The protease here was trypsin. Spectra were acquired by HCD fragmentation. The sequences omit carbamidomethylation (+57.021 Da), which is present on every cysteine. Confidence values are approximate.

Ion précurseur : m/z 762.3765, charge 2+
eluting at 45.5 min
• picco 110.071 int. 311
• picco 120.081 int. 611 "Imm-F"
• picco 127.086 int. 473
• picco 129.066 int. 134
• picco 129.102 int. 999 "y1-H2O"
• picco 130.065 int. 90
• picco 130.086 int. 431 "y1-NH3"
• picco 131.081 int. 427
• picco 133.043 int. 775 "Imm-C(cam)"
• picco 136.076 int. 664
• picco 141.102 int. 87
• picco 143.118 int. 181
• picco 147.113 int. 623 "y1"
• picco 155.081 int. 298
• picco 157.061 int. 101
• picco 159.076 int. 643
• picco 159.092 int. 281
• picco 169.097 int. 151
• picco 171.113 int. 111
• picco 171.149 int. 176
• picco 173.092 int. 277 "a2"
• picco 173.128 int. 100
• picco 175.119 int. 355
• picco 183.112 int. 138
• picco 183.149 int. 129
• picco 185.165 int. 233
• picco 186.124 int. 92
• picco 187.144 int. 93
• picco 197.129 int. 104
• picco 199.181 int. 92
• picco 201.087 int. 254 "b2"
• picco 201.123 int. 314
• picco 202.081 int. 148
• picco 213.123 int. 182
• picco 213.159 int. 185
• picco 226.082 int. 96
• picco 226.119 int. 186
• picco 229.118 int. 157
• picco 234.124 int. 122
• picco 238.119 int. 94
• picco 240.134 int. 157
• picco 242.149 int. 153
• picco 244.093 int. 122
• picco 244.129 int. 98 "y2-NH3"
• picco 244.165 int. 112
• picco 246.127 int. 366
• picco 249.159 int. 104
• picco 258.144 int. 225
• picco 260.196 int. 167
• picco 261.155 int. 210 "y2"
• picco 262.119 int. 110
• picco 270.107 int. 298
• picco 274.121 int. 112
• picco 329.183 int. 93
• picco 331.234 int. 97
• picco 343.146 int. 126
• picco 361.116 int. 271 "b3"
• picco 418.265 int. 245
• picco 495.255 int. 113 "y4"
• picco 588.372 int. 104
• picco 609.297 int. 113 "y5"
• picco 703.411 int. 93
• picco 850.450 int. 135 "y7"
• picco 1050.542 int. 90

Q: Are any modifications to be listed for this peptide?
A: None.

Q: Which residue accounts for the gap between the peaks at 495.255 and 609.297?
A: The step is 114.042; asparagine (N) has residue mass 114.043 and matches it.

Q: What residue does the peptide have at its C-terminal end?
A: It is lysine (K).

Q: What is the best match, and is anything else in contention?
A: AECLSILQNSFNK - 0.99

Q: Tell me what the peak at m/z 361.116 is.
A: m/z 361.116 is labelled b3, which refers to the first 3 residues (AEC), charge 1+.

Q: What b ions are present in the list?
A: b2 and b3.